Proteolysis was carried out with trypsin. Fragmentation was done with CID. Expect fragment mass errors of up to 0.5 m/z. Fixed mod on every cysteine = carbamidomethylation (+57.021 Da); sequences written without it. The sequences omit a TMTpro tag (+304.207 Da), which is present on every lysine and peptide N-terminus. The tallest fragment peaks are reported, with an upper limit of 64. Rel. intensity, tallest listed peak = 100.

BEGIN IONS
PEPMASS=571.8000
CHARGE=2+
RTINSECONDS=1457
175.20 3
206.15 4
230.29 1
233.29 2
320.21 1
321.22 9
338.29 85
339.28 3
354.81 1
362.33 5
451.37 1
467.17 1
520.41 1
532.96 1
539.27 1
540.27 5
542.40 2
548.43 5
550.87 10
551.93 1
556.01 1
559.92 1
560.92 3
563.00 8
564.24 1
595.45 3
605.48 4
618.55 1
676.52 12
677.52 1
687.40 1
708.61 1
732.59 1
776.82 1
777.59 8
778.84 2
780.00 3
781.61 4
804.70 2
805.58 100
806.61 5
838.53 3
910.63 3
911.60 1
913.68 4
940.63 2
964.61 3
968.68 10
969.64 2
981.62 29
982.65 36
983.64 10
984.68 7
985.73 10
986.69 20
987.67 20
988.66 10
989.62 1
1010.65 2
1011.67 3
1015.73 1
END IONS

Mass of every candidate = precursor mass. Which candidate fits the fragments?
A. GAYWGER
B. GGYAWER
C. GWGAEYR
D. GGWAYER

C, peptide GWGAEYR. b and y ions with a match: 4 for A, 5 for B, 11 for C and 7 for D.

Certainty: near certain
Interpreted peaks: 175.20 is y1, 321.22 is y2-NH3, 338.29 is y2, 362.33 is b1, 548.43 is b2, 563.00 is p-H2O^2, 595.45 is y5, 605.48 is b3, 676.52 is b4, 677.52 is b4 iso1, 777.59 is a5, 781.61 is y6, 805.58 is b5, 806.61 is b5 iso1, 940.63 is a6, 968.68 is b6, 969.64 is b6 iso1